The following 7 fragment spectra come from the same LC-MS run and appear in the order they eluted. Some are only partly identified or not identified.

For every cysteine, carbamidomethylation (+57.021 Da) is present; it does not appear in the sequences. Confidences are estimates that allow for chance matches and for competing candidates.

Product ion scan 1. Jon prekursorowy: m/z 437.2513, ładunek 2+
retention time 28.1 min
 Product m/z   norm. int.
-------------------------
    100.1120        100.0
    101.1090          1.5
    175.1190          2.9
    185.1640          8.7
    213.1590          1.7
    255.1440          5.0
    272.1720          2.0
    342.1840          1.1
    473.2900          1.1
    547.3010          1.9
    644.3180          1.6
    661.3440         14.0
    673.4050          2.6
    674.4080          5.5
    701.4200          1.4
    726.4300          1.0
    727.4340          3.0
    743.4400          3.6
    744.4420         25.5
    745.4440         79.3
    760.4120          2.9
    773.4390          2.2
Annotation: y1+ at 175.1190 | y4+ at 547.3010 | y5+ at 661.3440 | y6+ at 760.4120 | b2+ at 213.1590 | y5-NH3+ at 644.3180 | a2+ at 185.1640
Candidate peptides:
  LVNMQLR - fairly high

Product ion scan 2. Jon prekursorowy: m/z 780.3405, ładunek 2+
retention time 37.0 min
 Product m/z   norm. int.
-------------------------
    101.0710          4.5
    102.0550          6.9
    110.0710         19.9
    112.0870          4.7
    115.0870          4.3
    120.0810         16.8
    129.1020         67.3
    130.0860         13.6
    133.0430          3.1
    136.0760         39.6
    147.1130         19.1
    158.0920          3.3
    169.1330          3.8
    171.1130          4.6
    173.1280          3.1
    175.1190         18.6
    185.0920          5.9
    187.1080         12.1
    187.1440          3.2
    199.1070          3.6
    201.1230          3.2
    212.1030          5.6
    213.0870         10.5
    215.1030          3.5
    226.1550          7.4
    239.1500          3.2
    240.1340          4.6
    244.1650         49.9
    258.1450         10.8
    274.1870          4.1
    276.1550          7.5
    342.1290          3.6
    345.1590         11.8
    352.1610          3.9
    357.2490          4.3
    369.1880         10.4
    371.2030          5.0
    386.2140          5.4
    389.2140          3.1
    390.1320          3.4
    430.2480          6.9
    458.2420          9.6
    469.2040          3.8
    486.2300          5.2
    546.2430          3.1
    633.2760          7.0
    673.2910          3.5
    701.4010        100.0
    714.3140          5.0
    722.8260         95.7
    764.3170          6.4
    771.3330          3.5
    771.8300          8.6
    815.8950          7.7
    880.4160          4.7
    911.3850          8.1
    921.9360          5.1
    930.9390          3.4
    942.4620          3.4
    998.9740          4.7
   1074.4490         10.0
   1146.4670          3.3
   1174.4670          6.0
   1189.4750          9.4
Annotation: y1+ at 175.1190 | y3+ at 386.2140 | y4+ at 546.2430 | y5+ at 633.2760 | y6+ at 764.3170 | y7+ at 911.3850 | y8+ at 1074.4490 | y9+ at 1189.4750 | y10++ at 673.2910 | y11++ at 722.8260 | b2+ at 215.1030 | b3+ at 371.2030 | b4+ at 486.2300 | b9+ at 1174.4670 | y1-NH3+ at 158.0920 | y3-NH3+ at 369.1880 | y11-NH3++ at 714.3140 | b4-NH3+ at 469.2040 | a2+ at 187.1080 | a9+ at 1146.4670 | p-H2O++ at 771.3330 | p-NH3++ at 771.8300 | imm R-NH3 at 112.0870 | imm F at 120.0810 | imm C(cam) at 133.0430 | imm Y at 136.0760
Candidate peptides:
  DVRDYFMSCPNR - high

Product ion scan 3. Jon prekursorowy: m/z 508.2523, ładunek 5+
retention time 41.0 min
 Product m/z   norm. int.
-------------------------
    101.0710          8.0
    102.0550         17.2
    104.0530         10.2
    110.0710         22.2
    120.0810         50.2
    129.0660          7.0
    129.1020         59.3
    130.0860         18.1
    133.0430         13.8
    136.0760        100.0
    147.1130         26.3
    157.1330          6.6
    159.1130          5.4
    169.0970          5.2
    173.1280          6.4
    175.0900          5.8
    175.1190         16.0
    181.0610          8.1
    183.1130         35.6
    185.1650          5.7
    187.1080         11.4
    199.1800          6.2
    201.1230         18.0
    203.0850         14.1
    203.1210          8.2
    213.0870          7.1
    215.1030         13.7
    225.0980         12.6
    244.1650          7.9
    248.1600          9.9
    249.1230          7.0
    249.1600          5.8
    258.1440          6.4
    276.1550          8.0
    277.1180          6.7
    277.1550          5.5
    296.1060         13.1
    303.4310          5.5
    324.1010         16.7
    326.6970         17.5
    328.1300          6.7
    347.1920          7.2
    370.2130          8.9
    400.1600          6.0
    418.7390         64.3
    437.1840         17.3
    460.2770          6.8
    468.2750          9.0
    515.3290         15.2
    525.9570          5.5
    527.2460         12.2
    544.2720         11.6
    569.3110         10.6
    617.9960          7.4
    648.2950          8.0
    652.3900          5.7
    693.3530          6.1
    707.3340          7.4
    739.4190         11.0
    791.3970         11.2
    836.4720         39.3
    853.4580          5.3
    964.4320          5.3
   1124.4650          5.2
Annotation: y1+ at 175.1190 | y5+ at 515.3290 | y6+ at 652.3900 | y6++ at 326.6970 | y7+ at 739.4190 | y7++ at 370.2130 | y8+ at 836.4720 | y8++ at 418.7390 | y9++ at 468.2750 | y11++ at 569.3110 | b5+ at 544.2720 | b6+ at 707.3340 | b8+ at 964.4320 | b9+ at 1124.4650 | b5-NH3+ at 527.2460 | SV-CO internal at 159.1130 | SV-H2O internal at 169.0970 | AM-CO internal at 175.0900 | SV internal at 187.1080 | AM internal at 203.0850 | VD internal at 215.1030 | SH internal at 225.0980 | YL-CO internal at 249.1600 | YL internal at 277.1550 | CY-CO internal at 296.1060 | CY internal at 324.1010 | CYL internal at 437.1840 | imm Q at 101.0710 | imm E at 102.0550 | imm M at 104.0530 | imm H at 110.0710 | imm C(cam) at 133.0430 | imm Y at 136.0760
Candidate peptides:
  KSVDNYQECYLAMVPSHAVVAR - high

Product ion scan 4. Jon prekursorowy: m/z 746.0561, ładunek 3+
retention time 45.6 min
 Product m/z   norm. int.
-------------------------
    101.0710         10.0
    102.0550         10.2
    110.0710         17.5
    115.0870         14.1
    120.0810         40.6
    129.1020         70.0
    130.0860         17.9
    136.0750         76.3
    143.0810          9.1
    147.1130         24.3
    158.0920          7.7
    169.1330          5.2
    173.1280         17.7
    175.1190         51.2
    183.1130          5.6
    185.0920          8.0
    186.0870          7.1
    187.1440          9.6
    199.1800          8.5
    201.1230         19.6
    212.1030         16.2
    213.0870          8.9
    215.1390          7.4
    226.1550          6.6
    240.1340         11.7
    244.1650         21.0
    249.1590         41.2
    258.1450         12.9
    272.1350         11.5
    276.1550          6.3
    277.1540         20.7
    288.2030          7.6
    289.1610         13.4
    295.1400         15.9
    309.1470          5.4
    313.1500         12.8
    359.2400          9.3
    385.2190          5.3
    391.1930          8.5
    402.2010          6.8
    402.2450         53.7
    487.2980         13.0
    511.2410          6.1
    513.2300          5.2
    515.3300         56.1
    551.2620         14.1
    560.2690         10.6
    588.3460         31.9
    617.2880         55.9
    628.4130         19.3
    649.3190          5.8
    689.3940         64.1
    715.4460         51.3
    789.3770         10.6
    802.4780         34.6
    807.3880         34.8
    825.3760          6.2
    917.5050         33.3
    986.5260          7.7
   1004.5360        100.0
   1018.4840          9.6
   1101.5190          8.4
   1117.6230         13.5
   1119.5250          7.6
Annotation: y1+ at 175.1190 | y2+ at 288.2030 | y3+ at 359.2400 | y4+ at 487.2980 | y5+ at 588.3460 | y6+ at 689.3940 | y7+ at 802.4780 | y8+ at 917.5050 | y9+ at 1004.5360 | y10+ at 1117.6230 | b2+ at 277.1540 | b5+ at 649.3190 | b7+ at 807.3880 | b9+ at 1018.4840 | b10+ at 1119.5250 | b10++ at 560.2690 | y1-NH3+ at 158.0920 | y9-H2O+ at 986.5260 | b7-H2O+ at 789.3770 | b10-H2O+ at 1101.5190 | b10-H2O++ at 551.2620 | a2+ at 249.1590 | LS-CO internal at 173.1280 | LS-H2O internal at 183.1130 | TL-CO internal at 187.1440 | LS internal at 201.1230 | PN internal at 212.1030 | TL internal at 215.1390 | EK-H2O internal at 240.1340 | EK internal at 258.1450 | PNT-H2O internal at 295.1400 | PNT internal at 313.1500 | KDSA internal at 402.2010 | imm Q at 101.0710 | imm E at 102.0550 | imm Y at 136.0750
Candidate peptides:
  LYEKDSAPNTLSDLTTQALR - high

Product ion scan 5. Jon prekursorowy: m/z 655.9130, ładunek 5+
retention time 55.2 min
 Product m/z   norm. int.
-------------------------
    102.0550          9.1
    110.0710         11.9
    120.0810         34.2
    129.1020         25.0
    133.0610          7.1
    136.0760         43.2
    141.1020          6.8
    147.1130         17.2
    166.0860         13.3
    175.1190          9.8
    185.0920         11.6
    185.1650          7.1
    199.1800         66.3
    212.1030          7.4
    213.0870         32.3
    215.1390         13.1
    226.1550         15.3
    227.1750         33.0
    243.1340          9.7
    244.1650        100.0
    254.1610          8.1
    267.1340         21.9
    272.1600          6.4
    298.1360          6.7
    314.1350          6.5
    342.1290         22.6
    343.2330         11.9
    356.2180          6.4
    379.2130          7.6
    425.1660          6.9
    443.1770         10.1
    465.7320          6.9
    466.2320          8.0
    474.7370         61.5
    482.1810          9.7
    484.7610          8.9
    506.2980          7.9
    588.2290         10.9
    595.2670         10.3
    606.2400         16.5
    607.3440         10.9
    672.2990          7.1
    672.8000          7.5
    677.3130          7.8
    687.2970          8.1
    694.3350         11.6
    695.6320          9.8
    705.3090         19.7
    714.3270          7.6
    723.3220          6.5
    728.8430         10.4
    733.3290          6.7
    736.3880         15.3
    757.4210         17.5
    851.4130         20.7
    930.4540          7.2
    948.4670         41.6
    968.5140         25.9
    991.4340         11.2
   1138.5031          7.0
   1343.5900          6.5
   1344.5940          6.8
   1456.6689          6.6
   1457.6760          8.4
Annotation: y1+ at 175.1190 | y7+ at 991.4340 | y8+ at 1138.5031 | y17+++ at 695.6320 | y18+++ at 733.3290 | b4+ at 482.1810 | b5+ at 595.2670 | b5++ at 298.1360 | b6+ at 694.3350 | imm E at 102.0550 | imm H at 110.0710 | imm F at 120.0810 | imm Y at 136.0760
Candidate peptides:
  CSPHLVLSALLSDNHSATYAFSENHYWR - fairly high

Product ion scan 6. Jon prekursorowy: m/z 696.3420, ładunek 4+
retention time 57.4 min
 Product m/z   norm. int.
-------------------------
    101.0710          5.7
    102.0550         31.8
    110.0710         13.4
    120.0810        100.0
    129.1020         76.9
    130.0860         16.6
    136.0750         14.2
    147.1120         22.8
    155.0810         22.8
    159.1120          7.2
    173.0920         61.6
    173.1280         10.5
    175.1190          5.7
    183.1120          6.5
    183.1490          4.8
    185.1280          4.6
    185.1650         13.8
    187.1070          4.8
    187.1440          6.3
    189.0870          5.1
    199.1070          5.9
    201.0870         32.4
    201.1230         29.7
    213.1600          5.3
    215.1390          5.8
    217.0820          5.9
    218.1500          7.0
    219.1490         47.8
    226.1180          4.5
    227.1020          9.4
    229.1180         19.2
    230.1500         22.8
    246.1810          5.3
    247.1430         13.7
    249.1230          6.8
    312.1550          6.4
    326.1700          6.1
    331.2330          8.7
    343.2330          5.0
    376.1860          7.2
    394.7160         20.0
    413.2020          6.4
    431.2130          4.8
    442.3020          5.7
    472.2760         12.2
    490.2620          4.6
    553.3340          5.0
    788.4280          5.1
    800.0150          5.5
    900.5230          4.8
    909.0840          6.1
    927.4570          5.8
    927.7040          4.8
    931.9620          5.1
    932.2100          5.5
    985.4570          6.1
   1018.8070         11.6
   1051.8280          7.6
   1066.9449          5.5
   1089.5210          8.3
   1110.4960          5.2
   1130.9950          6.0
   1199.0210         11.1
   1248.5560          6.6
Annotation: y1+ at 147.1120 | y2+ at 246.1810 | y4+ at 472.2760 | y10+ at 1110.4960 | b2+ at 217.0820 | b4+ at 431.2130 | y1-H2O+ at 129.1020 | y1-NH3+ at 130.0860 | b3-H2O+ at 312.1550 | b4-H2O+ at 413.2020 | b21-H2O++ at 1089.5210 | a2+ at 189.0870 | imm E at 102.0550 | imm H at 110.0710
Candidate peptides:
  DTLTISGTPEVTCVVVDVGHDDPEVK - low

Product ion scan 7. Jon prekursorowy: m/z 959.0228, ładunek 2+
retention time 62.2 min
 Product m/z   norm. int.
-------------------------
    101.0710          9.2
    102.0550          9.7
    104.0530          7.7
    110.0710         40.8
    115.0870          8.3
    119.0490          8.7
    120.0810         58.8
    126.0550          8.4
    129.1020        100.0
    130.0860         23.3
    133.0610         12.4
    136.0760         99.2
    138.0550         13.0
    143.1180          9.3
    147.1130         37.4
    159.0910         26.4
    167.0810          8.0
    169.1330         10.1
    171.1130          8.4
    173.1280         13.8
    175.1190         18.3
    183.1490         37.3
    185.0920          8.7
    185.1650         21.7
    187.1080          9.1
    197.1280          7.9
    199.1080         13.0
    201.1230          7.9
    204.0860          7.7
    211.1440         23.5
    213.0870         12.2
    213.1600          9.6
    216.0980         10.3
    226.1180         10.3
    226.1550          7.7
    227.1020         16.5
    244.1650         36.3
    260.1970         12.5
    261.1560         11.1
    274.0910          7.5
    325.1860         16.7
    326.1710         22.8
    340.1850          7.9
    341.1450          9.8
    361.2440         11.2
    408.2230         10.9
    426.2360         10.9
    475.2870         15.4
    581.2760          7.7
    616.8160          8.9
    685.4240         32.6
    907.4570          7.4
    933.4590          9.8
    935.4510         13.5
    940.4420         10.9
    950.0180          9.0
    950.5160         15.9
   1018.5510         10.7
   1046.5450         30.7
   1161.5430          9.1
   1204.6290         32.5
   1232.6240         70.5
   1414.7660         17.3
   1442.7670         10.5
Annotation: y1+ at 147.1130 | y2+ at 260.1970 | y3+ at 361.2440 | y4+ at 475.2870 | y6+ at 685.4240 | b8+ at 933.4590 | b9+ at 1046.5450 | b10+ at 1232.6240 | b10++ at 616.8160 | b12+ at 1442.7670 | y1-H2O+ at 129.1020 | y1-NH3+ at 130.0860 | a9+ at 1018.5510 | a10+ at 1204.6290 | a12+ at 1414.7660 | p-H2O++ at 950.0180 | p-NH3++ at 950.5160 | PIN internal at 325.1860 | PINT internal at 426.2360 | imm F at 120.0810 | imm W at 159.0910
Candidate peptides:
  RFTCPLTGLWPINTLK - fairly high

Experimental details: The protease used was trypsin. Note that the instrument was Q Exactive HF-X.